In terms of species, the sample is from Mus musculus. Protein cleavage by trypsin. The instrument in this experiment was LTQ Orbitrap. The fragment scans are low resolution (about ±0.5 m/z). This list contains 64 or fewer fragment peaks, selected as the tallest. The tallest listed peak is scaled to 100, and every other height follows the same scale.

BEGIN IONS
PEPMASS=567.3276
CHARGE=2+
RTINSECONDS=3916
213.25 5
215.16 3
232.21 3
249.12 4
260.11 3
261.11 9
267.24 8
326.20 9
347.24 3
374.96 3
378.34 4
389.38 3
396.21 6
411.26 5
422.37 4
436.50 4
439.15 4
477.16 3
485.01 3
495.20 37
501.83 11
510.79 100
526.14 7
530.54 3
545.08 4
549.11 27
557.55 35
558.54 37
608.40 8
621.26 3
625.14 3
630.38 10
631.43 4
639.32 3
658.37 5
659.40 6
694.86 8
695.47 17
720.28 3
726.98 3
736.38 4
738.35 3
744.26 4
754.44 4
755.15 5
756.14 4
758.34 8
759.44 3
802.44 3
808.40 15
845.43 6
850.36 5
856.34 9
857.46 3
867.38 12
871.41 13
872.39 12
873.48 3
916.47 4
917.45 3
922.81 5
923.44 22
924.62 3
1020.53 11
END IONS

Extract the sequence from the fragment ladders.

Neutral mass 1132.641 Da (precursor m/z 567.3276, 2+).

y series, C-terminal end first, starting from the mass of water plus a proton (19.018):
y2 267.24: +248.22 = a mass that would fit F + T, or M(+15.99) + T
y3 396.21: +128.97 = E
y4 495.20: +98.99 = V
y5 608.40: +113.20 = L/I
y6 695.47: +87.07 = S
y7 808.40: +112.93 = L/I
y8 923.44: +115.04 = D
y9 1020.53: +97.09 = P
Remaining mass between the last y ion and MH+: 113.12 = L/I

b-ion ladder, read starting at the N-terminus, from a single proton (1.007):
b(n) 326.20: +325.19 = residues left unassigned
b(n) 439.15: +112.95 = L/I
b(n) 526.14: +86.99 = S
b(n) 639.32: +113.18 = L/I
b(n) 738.35: +99.03 = V
b(n) 867.38: +129.03 = E
Taking water and the last b ion from MH+ leaves 248.26 = a mass that would fit F + T, or M(+15.99) + T

The steps fix LPDLSLVE<gap 248.22>, where a mass stands for residues that they leave open. Any L could be I.

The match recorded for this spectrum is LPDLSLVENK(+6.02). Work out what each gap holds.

248.22 = NK(+6.02) (calculated 248.158)
Total: 1132.644 Da calculated, 1132.641 Da from the precursor.

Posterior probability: 99%
Peak annotations: 267.24 [y2 +NK(+6.02)] | 396.21 [y3 +E] | 495.20 [y4 +V] | 608.40 [y5 +L] | 695.47 [y6 +S] | 808.40 [y7 +L] | 923.44 [y8 +D] | 1020.53 [y9 +P] | 510.79 [y9^2] | 326.20 [b3 +LPD] | 439.15 [b4 +L] | 526.14 [b5 +S] | 639.32 [b6 +L] | 738.35 [b7 +V] | 867.38 [b8 +E] | 249.12 [y2-H2O] | 477.16 [y4-H2O] | 501.83 [y9-H2O^2] | 621.26 [b6-H2O] | 411.26 [a4] | 558.54 [precursor-H2O^2] | 924.62 [y8 iso1]